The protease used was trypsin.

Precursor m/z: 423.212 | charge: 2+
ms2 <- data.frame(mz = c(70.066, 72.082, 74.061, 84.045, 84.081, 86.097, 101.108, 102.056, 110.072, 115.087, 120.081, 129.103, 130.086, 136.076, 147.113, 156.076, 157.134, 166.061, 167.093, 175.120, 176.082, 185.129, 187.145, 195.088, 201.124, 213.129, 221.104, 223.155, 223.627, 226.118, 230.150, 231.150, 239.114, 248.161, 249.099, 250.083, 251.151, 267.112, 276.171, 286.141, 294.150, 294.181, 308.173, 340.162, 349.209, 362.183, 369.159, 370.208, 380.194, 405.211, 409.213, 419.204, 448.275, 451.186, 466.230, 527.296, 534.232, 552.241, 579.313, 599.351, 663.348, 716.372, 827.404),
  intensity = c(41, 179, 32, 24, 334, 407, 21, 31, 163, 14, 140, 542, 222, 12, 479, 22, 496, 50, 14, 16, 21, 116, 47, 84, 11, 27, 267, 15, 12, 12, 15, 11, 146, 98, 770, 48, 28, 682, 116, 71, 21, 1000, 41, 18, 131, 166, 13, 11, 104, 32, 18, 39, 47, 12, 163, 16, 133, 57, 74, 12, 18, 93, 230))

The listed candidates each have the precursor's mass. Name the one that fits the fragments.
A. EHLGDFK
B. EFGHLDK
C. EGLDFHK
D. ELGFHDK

Choose A, EHLGDFK. Count of matched b and y ions: 9 for A, 2 for B, 2 for C and 2 for D.

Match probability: 99%
Explained peaks:
  84.05 immonium E-H2O
  84.08 immonium K-NH3
  86.10 immonium L/I
  101.11 immonium K
  102.06 a1
  110.07 immonium H
  120.08 immonium F
  129.10 y1-H2O
  130.09 y1-NH3
  147.11 y1
  223.16 int HL-CO
  239.11 a2
  249.10 b2-H2O
  251.15 int HL
  267.11 b2
  276.17 y2-H2O
  286.14 int LGD
  294.18 y2
  308.17 int HLG
  362.18 b3-H2O
  380.19 b3
  409.21 y3
  419.20 b4-H2O
  466.23 y4
  534.23 b5-H2O
  552.24 b5
  579.31 y5
  716.37 y6